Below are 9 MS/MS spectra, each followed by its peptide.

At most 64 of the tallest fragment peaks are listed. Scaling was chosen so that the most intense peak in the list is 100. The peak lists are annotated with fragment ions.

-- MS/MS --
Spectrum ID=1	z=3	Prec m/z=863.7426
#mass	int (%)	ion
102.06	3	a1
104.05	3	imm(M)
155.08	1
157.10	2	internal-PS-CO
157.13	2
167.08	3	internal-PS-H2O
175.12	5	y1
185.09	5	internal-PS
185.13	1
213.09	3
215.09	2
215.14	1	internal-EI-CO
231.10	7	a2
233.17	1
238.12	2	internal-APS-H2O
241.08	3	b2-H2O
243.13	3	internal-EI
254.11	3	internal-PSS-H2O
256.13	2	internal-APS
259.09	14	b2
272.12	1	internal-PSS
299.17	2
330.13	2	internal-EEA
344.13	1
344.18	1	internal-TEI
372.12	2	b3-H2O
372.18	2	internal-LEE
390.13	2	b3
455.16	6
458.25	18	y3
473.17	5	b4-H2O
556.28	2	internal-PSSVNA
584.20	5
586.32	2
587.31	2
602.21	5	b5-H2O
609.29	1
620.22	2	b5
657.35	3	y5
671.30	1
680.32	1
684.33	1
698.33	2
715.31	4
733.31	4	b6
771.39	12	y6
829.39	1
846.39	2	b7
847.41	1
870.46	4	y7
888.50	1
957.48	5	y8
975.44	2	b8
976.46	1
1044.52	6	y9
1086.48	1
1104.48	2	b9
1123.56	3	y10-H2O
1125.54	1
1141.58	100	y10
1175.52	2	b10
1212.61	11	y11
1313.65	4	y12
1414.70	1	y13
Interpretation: EEMTEILEEATTAPSSVNAQPWR
Probability: 0.99
Error: -0.2 ppm | Matched intensity: 85% | Observed mass: 2588.206 Da

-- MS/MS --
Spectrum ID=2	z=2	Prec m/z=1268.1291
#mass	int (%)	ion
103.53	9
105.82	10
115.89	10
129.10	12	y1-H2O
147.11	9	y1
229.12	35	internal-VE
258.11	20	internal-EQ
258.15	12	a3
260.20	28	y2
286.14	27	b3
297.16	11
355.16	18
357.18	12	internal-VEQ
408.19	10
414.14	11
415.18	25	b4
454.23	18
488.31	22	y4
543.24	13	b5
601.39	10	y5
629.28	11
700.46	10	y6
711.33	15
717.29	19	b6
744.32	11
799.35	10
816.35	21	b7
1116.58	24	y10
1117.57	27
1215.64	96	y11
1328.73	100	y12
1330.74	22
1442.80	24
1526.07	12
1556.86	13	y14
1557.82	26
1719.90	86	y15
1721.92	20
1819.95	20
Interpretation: ADVEQC[+71.0371]VYDILVDDADVIDIIK
Probability: 0.90
Observed mass: 2534.244 Da

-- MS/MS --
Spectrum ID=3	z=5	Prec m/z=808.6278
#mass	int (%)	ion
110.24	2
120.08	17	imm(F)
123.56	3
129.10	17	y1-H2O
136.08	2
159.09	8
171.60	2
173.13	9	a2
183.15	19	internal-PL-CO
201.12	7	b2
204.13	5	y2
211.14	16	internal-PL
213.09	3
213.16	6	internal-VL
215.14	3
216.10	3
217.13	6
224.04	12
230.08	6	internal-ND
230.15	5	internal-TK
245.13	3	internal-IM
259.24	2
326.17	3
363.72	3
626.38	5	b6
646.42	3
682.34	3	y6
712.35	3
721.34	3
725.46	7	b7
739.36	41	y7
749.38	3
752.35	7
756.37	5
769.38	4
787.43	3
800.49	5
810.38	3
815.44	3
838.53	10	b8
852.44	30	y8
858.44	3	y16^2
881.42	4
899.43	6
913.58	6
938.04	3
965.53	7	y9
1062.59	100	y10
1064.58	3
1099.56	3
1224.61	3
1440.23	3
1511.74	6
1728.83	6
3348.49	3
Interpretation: VTKPTVVLVNDGTASAAEIMAAALHESSNVPLIGETTFGK
Probability: 0.90
Error: +1.1 ppm | Matched intensity: 69% | Observed mass: 4038.103 Da

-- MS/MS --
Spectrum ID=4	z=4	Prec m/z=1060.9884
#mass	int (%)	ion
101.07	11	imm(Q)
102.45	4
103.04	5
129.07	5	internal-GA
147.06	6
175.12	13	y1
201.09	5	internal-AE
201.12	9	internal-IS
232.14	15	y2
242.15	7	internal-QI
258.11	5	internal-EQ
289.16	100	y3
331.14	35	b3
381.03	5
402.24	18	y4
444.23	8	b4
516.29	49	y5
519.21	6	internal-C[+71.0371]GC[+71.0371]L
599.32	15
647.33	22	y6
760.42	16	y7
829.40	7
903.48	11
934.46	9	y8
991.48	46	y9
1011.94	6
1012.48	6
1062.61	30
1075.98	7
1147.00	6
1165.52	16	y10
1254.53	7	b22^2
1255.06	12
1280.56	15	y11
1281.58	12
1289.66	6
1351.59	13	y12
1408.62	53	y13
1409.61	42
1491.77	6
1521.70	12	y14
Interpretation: MAQISEQMVDEKVEC[+71.0371]VEETGAEVLIGADC[+71.0371]GC[+71.0371]LMNIGGR
Probability: 0.90
Observed mass: 4239.924 Da

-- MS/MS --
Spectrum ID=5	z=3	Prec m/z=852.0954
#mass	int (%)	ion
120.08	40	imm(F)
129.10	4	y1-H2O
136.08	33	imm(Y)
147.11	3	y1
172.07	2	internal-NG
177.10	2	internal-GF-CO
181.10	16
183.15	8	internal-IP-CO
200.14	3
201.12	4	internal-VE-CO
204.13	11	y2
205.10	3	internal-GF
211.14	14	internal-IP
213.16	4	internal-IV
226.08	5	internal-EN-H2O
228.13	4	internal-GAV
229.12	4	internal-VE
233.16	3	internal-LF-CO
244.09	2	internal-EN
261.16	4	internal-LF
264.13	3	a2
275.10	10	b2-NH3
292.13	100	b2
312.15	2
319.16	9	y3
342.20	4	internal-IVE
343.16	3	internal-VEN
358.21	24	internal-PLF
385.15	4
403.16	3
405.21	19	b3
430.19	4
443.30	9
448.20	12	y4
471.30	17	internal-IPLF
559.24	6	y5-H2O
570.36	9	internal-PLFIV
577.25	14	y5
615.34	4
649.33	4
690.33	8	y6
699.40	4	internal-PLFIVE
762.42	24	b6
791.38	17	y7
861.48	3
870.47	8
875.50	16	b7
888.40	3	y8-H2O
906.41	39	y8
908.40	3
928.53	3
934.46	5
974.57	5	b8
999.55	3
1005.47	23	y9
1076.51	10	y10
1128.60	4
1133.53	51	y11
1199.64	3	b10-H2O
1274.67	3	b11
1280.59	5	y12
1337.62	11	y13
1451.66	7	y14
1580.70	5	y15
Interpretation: YQIPLFIVENGFGAVDTLEEDGK
Probability: 0.99
Error: +0.2 ppm | Matched intensity: 89% | Observed mass: 2553.264 Da

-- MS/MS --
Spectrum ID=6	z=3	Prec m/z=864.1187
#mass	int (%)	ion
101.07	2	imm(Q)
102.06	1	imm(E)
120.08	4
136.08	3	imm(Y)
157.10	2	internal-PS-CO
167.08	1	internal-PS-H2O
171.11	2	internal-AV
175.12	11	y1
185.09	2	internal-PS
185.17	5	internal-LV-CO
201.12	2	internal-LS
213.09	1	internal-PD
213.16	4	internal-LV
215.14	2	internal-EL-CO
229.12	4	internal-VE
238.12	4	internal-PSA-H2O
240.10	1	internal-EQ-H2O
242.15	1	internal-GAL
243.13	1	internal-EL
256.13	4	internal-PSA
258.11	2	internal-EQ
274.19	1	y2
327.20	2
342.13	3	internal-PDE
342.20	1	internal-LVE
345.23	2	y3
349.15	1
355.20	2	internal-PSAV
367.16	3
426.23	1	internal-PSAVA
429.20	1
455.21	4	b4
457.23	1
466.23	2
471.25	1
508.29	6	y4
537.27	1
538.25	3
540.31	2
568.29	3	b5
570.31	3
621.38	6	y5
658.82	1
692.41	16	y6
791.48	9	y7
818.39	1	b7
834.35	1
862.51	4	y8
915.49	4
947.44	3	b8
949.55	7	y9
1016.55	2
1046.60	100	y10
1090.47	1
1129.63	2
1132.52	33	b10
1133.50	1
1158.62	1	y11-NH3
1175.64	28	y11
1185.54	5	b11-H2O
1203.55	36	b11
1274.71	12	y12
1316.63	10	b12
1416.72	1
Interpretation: LPDELSYEQGALVEPSAVALYAVR
Probability: 0.98
Error: +0.6 ppm | Matched intensity: 90% | Observed mass: 2589.334 Da

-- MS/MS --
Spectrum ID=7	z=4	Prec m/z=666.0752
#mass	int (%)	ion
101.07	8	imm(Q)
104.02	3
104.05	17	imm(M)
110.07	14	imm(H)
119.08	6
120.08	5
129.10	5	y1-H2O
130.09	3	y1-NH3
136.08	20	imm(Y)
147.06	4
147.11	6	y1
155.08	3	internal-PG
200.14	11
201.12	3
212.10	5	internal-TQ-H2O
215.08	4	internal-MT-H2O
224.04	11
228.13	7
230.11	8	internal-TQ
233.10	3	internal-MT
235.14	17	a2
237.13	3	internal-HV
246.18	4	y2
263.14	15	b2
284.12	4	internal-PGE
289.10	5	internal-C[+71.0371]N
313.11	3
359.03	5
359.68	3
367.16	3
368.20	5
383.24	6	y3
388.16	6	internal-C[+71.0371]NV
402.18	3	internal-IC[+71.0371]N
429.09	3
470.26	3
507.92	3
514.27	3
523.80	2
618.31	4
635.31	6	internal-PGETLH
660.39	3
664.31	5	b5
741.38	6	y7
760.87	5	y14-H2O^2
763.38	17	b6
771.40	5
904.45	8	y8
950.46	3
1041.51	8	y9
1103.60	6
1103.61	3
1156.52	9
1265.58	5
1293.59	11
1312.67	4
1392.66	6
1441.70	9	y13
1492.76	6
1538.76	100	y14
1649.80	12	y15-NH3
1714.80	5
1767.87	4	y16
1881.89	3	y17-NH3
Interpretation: VYIC[+71.0371]NVMTQPGETLHYTAADHVK
Probability: 0.90
Observed mass: 2660.272 Da

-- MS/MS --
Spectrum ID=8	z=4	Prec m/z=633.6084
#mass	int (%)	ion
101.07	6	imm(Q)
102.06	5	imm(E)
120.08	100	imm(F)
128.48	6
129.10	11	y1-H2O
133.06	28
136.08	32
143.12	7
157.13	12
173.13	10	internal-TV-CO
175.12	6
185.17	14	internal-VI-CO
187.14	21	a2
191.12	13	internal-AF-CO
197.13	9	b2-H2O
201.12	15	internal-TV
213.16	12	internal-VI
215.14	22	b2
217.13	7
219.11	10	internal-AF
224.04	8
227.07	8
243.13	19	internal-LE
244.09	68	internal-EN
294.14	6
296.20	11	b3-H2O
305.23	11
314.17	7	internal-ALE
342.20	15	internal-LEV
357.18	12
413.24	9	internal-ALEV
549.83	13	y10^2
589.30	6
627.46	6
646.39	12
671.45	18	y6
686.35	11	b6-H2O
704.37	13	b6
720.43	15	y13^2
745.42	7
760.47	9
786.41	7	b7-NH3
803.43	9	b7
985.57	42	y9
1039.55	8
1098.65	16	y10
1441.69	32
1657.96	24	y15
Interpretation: LTVFENVAFALEVIGEQPSVIKK
Probability: 0.90
Error: -0.1 ppm | Matched intensity: 71% | Observed mass: 2530.404 Da

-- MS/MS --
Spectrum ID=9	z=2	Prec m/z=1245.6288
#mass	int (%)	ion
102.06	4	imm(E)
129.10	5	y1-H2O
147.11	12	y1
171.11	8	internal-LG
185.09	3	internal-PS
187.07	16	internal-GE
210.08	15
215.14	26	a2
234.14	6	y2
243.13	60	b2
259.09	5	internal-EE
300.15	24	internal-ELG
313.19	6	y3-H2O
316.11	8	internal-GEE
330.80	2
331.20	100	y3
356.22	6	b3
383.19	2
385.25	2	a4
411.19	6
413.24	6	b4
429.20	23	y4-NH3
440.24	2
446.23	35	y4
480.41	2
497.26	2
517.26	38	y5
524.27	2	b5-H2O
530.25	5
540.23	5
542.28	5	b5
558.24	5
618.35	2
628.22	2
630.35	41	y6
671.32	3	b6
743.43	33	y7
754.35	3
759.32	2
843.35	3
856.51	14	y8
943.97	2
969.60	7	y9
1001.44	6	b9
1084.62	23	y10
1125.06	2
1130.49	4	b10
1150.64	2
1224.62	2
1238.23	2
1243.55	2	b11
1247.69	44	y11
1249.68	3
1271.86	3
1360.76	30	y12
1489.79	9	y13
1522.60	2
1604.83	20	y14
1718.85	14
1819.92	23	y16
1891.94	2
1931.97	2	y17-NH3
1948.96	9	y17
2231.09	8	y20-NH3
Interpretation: IELGEETNDELYDLLLLADPSK
Probability: 0.99
Error: +0.2 ppm | Matched intensity: 88% | Observed mass: 2489.243 Da

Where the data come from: Source species: Bacillus subtilis subsp. subtilis str. 168. The proteins were cleaved with trypsin. Instrument of acquisition: Q Exactive.